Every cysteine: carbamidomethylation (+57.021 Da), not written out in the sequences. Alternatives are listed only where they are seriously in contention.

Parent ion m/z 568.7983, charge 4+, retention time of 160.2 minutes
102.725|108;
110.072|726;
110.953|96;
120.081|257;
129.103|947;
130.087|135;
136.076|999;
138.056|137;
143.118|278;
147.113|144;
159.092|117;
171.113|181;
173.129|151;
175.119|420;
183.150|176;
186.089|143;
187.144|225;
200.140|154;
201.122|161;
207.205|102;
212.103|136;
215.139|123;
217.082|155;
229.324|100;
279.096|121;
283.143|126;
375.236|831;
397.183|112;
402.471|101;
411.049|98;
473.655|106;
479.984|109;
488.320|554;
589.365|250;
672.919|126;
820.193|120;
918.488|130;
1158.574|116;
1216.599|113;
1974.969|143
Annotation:
ion	m/z
y1	175.12
y3	375.24
y4	488.32
y5	589.37
b10	1216.60
internal TV-CO	173.13
internal NA	186.09
internal TL-CO	187.14
internal TV	201.12
internal PN	212.10
internal TL	215.14
internal SE	217.08
internal YD	279.10
internal PNA	283.14
internal PNAN	397.18
immonium H	110.07
immonium Y	136.08
Peptide candidates:
  KVSELYDMIHPNANATLTVR (90%)
Modified residues: none; Chemical formula: C99H162N28O31S; Precursor mass error: -1.8 ppm; Bonds covered: 5 of 19; Protein: Redoxin (L490_3308, A0ABR4RAP8); Protein positions: 104-123; Taxon: Bordetella bronchiseptica; Precursor neutral mass: 2271.164 Da; Stretches of unproven order: K1-H10, P11-A15, T18-V19

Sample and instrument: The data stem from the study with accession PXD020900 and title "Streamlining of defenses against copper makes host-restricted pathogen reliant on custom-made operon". Origin (species): Bordetella bronchiseptica. Experimental condition: material: cells; medium: Stainer-Scholte medium. Peptides were produced with trypsin as the protease. Note that the instrument was Q Exactive.